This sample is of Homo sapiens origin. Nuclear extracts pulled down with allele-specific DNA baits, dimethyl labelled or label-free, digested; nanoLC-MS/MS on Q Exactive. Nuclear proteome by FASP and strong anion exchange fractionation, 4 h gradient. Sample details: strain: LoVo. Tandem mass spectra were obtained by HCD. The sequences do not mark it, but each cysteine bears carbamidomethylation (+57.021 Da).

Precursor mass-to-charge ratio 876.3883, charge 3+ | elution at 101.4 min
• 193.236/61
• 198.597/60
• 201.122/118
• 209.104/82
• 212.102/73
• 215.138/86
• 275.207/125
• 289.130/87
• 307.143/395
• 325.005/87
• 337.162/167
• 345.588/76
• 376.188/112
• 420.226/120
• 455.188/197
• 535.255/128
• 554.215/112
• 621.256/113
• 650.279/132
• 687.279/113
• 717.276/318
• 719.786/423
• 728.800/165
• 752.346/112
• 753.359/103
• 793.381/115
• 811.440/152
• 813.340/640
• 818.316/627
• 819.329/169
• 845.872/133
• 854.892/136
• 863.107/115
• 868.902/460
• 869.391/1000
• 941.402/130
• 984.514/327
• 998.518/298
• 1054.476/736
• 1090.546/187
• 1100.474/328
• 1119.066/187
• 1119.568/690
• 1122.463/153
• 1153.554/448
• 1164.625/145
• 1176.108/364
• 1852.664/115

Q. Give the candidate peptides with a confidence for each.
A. NCAAHYTPNAGDTTVLQYDDICK
Conf.: 99%

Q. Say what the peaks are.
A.
mz,ion
307.14,y2+
420.23,y3+
535.26,y4+
650.28,y5+
813.34,y6+
941.40,y7+
1054.48,y8+
1153.55,y9+
554.22,b5+
717.28,b6+
818.32,b7+
687.28,b13++
289.13,y2-H2O+
728.80,b14-H2O++
455.19,internal-PNAGD

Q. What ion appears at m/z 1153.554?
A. The signal at m/z 1153.554 corresponds to y9+, namely the last 9 residues (VLQYDDICK), charge 1+.

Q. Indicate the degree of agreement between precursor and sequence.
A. Expected m/z 876.3882; deviation +0.1 ppm.